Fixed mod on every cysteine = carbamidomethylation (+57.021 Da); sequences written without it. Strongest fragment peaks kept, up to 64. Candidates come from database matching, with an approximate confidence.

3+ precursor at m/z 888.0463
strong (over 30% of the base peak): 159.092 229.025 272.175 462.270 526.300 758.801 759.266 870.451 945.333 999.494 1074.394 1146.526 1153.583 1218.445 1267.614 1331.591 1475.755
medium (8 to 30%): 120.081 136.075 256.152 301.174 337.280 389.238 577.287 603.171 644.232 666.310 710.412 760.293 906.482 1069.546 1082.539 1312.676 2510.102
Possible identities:
#1 (+27.99)-KPDCDDWESGLNAM(+15.99)ECALHLEK 0.85
PTMs: formylation on the N-terminus and oxidation on M14
Calculated monoisotopic mass: 2661.1145 Da
Cleavages seen: 12 of 21
Protein match: Ferritin heavy chain (FTH1, P02794)
Position in protein: 88-109
Annotated peaks:
389.238: y3
526.300: y4
710.412: y6
870.451: y7
999.494: y8
1146.526: y9
1331.591: y11
666.310: y11++
644.232: b5
759.266: b6
945.333: b7
1074.394: b8
1218.445: b10
758.801: b13++
1267.614: y11-CH4SO
603.171: int. PDCDD
159.092: imm. W

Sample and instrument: The sample comes from Homo sapiens. Experimental condition: material: frontal cortex; clinical group: Alzheimer's disease. Protein cleavage by trypsin. Instrument and fragmentation method: Orbitrap Eclipse, HCD.